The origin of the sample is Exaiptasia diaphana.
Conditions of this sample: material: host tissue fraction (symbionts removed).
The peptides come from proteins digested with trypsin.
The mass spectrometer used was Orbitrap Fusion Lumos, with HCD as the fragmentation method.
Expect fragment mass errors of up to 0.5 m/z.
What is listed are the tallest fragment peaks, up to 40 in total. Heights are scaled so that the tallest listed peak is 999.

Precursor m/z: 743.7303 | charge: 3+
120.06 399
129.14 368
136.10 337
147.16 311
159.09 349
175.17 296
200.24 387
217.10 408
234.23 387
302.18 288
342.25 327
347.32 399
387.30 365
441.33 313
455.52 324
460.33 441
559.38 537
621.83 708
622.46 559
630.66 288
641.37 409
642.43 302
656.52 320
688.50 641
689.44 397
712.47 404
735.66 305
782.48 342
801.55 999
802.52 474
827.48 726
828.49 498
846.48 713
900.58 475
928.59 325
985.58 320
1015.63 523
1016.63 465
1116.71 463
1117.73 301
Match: TALHFAADTGQTDVIEVLLSK, probability 0.99
Modified residues: none | Elemental formula: C99H161N25O33 | Calculated mass: 2228.1689 Da | Error: +0.1 ppm | Bonds covered: 15 of 20 | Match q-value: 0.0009 | Protein: Myotrophin (A0A913X622) | Residues the ladder does not order: T1-A6
What each peak is:
ion	m/z
imm F	120.06
y1-H2O	129.14
y1	147.16
y2	234.23
y3	347.32
y4	460.33
y5	559.38
b6	641.37
y6	688.50
b7	712.47
y7	801.55
y7 isotope	802.52
b8	827.48
b8 isotope	828.49
y8	900.58
b9	928.59
b10	985.58
y9	1015.63
y10	1116.71
y10 isotope	1117.73